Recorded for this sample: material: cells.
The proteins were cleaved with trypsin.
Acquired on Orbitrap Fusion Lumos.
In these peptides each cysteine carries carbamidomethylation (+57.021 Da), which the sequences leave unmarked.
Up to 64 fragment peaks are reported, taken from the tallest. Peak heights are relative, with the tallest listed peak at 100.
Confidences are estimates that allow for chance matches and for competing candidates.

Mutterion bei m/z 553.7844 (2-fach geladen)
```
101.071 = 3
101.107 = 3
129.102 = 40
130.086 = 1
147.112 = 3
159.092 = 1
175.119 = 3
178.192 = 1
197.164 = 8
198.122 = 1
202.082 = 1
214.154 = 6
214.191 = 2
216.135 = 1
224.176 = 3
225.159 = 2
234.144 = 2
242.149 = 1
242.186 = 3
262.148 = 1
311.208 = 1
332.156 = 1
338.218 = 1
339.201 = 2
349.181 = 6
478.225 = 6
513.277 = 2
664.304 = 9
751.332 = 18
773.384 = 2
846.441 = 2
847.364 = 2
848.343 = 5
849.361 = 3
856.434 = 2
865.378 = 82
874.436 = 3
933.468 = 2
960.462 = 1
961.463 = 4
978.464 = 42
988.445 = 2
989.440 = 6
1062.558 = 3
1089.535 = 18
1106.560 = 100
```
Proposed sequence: KINSWESSR
Estimated confidence: 0.99
PTMs: none | Chemical formula: C47H75N15O16 | Precursor mass error: +2.4 ppm | Observed mass: 1105.554 Da
Peaks accounted for: 101.107: a1 | 159.092: imm W | 175.119: y1 | 202.082: internal NS | 214.191: a2 | 224.176: b2-H2O | 225.159: b2-NH3 | 242.186: b2 | 262.148: y2 | 332.156: y3-NH3 | 338.218: b3-H2O | 339.201: b3-NH3 | 349.181: y3 | 478.225: y4 | 664.304: y5 | 751.332: y6 | 847.364: y7-H2O | 865.378: y7 | 978.464: y8 | 1106.560: p